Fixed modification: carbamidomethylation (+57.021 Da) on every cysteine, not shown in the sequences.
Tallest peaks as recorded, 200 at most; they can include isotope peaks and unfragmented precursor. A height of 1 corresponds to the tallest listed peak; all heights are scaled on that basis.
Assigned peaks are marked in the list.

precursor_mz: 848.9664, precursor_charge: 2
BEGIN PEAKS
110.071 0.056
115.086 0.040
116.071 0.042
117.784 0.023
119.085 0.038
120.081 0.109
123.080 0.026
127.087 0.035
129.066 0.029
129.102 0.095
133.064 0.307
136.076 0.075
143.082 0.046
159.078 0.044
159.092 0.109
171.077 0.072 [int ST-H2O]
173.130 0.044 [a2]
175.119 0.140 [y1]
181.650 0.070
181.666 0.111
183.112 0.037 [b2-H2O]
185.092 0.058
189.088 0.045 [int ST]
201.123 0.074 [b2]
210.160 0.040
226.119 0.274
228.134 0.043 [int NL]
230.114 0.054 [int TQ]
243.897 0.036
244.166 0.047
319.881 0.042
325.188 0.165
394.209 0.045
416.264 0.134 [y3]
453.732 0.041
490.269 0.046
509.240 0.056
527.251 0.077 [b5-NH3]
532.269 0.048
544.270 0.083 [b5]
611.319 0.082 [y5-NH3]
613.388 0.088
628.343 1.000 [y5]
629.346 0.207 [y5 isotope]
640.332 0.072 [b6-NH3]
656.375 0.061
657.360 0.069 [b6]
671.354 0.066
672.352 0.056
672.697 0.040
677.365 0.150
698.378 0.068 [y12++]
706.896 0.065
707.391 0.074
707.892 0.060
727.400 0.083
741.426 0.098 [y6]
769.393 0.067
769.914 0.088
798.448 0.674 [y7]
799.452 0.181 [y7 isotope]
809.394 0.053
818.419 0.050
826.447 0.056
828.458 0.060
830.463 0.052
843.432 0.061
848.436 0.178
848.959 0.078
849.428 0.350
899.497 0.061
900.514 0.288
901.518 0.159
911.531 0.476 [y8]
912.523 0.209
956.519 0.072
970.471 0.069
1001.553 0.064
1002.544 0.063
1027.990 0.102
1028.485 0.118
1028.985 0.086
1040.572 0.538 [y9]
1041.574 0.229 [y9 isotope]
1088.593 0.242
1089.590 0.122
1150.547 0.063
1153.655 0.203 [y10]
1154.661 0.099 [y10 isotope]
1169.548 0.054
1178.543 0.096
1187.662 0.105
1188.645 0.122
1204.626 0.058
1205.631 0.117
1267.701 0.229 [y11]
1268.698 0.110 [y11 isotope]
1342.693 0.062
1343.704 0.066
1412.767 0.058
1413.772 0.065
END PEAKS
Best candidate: ISTQNLELGIPDQIR (prob. 0.99)
Theoretical neutral mass: 1695.9155 Da | Mass error: +1.6 ppm | Intensity explained: 44% | Termini: one end was not made by the enzyme | Order not shown by the fragments: I1-S2, P11-D12, Q13-I14

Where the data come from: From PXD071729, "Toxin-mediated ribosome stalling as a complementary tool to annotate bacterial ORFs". The analysed material came from Mycobacterium tuberculosis H37Rv. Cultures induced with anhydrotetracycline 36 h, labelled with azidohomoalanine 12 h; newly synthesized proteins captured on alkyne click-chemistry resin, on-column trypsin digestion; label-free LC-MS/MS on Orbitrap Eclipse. The digestion used trypsin. Instrument = Orbitrap Eclipse.